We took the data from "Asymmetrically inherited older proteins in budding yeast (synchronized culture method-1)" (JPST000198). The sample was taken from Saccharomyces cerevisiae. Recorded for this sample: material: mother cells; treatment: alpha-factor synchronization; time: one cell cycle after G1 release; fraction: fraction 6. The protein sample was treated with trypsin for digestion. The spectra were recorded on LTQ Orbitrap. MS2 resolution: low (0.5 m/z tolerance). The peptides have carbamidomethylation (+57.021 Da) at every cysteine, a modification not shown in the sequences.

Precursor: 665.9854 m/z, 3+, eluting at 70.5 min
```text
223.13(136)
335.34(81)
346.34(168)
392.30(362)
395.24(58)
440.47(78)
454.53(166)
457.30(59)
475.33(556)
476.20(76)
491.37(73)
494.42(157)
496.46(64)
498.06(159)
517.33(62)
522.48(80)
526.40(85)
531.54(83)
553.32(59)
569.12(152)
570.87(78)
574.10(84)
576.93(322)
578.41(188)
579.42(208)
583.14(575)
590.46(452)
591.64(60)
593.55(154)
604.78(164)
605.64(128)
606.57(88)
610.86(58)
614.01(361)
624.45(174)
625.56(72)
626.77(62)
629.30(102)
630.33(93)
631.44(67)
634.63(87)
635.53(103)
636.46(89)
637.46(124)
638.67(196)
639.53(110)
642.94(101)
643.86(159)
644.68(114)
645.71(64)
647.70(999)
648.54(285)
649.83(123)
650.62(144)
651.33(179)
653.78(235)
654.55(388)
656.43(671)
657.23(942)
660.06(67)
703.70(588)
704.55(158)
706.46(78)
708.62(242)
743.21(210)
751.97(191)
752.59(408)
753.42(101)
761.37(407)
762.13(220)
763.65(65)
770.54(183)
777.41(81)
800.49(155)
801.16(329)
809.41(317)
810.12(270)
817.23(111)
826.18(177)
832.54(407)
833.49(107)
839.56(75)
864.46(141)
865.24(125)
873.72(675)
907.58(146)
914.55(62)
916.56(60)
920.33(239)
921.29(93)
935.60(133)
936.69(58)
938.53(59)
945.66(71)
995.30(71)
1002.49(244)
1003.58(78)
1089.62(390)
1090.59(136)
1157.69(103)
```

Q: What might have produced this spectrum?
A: SYKDYIHSGLELDEGNR
ID confidence: 99%

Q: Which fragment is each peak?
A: {"223.13": "a2", "346.34": "y3", "454.53": "b7++", "457.30": "y4-H2O", "475.33": "y4", "476.20": "y4 isotope", "494.42": "b4", "498.06": "b8++", "517.33": "b9-H2O++", "526.40": "b9++", "583.14": "b10++", "590.46": "y5", "591.64": "y5 isotope", "614.01": "y11++", "647.70": "b11++", "657.23": "b5", "703.70": "y6 or b12++", "751.97": "y13++", "761.37": "b13++", "770.54": "b6", "809.41": "y14++", "826.18": "b14++", "832.54": "y7", "833.49": "y7 isotope", "873.72": "y15++", "907.58": "b7", "945.66": "y8", "1002.49": "y9", "1003.58": "y9 isotope", "1089.62": "y10", "1090.59": "y10 isotope"}

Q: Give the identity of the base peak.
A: m/z 647.70, ion b11++, the first 11 residues (SYKDYIHSGLE), charge 2+.